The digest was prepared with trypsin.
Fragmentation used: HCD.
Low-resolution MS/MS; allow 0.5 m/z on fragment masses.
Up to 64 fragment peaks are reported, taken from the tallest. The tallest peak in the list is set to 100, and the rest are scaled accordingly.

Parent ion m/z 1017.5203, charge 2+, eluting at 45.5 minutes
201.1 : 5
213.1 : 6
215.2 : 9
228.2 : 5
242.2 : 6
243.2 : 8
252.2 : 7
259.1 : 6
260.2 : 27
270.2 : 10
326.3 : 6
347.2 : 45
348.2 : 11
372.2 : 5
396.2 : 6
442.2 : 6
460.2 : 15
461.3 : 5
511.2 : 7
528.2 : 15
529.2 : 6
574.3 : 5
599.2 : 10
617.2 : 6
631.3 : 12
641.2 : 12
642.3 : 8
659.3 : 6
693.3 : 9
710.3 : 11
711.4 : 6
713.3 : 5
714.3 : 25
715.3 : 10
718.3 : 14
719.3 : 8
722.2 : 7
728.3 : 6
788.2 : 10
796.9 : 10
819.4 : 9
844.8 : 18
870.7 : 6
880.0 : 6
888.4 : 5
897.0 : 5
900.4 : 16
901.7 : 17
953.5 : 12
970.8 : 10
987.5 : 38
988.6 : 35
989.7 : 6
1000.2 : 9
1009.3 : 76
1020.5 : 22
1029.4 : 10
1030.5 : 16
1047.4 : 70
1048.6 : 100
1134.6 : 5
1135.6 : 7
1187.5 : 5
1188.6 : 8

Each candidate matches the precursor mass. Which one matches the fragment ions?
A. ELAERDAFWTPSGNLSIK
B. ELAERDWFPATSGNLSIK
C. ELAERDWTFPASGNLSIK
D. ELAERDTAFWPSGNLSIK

Answer B: ELAERDWFPATSGNLSIK.

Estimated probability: 0.99
Fragment annotation: 215.2 a2, 242.2 y2-H2O, 243.2 b2 or y2-NH3, 260.2 y2, 347.2 y3, 442.2 y4-H2O, 460.2 y4, 461.3 y4 13C, 574.3 y5, 599.2 b5, 631.3 y6, 714.3 b6, 715.3 b6 13C, 718.3 y7, 719.3 y7 13C, 819.4 y8, 900.4 b7, 987.5 y10, 1009.3 precursor-NH3 2+, 1029.4 b8-H2O, 1030.5 b8-NH3, 1047.4 b8, 1134.6 y11, 1187.5 a10